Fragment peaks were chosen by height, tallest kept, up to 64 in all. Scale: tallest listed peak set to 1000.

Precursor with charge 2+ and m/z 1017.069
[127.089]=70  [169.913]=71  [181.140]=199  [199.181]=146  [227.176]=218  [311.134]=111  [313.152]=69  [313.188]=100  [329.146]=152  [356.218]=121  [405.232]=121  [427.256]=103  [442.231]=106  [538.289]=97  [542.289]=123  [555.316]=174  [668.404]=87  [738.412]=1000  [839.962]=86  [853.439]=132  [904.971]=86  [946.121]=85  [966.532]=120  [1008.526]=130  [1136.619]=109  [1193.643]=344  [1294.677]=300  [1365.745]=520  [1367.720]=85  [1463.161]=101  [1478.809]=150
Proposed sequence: LLEAQIATGGIIDPVHSHR(+6)
Estimated confidence: 0.99
Bonds covered: 14 of 18 | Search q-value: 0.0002 | Observed mass: 2032.123 Da
Peaks accounted for:
y6: 738.412
y13: 1365.745
y11: 1193.643
y12: 1294.677
b2: 227.176
y1: 181.140
b5: 555.316
internal EAQ: 329.146
y14: 1478.809
a2: 199.181
y7: 853.439
y4: 542.289
b3: 356.218
y3: 405.232
y8: 966.532
internal EAQ-H2O: 311.134
y10: 1136.619
internal LEAQ: 442.231
b4: 427.256
internal AQI: 313.188
b5-NH3: 538.289
b6: 668.404

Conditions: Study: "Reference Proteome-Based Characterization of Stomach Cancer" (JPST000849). Sample species: Homo sapiens. Gastric cancer cell lysates mixed with a heavy SILAC-labelled reference proteome, digested, peptides fractionated, and fractions analysed by LC-MS/MS on a Q Exactive. The protease here was trypsin. Acquisition: HCD on Q Exactive.